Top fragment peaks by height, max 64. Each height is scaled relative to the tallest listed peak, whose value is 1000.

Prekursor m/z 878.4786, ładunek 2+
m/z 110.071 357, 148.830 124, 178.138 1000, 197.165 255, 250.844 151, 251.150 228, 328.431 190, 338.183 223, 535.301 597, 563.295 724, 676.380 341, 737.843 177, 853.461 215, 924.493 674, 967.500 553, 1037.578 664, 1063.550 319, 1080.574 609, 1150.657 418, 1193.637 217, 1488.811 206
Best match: unknown
Precursor neutral mass: 1754.943 Da

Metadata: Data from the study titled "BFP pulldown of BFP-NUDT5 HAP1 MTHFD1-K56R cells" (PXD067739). Material from Homo sapiens was analysed. Sample conditions: strain: HAP1; material: cells; genotype: MTHFD1 K56R; extract: BFP pulldown. The protease used was trypsin. The measurements used Orbitrap Fusion Lumos as the mass spectrometer and HCD for fragmentation.